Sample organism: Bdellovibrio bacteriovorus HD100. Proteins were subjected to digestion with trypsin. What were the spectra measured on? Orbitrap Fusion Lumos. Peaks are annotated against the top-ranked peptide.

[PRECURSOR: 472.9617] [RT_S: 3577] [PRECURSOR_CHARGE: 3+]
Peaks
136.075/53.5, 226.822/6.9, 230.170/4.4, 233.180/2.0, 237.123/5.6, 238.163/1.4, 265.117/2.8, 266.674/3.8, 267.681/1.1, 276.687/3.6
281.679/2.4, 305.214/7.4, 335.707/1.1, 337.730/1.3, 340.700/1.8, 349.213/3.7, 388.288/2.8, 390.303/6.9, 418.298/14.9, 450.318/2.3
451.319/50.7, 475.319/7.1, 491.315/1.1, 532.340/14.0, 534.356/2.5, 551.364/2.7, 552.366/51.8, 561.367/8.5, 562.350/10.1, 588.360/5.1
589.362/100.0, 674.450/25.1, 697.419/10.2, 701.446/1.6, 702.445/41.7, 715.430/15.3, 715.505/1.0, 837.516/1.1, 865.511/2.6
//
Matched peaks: b4 589.362, imm. Y 136.075, y2 552.366, y1 451.319, b5 702.445, a5 674.450, y3 715.430, b1 418.298, b3 532.340, y3-H2O 697.419, a4 561.367, intact tag 305.214, b2 475.319, a1 390.303, internal-YT-CO 237.123, y3-H2O²⁺ 349.213, y2²⁺ 276.687, internal-YT 265.117, b6 865.511, y2-H2O 534.356, a6 837.516, y2-H2O²⁺ 267.681
ID: [+304.2071]-IGGGIYTK[+304.2071] (firm)
PTMs: a TMTpro tag on the N-terminus and a TMTpro tag on K8; Molecular formula: C53[13C]14H111N11[15N]4O17; Mass error: -0.1 ppm; Matched intensity: 89%; Bonds covered: 7 of 7; Taxon: Bdellovibrio bacteriovorus; Neutral mass: 1415.863 Da; Residues the ladder does not order: none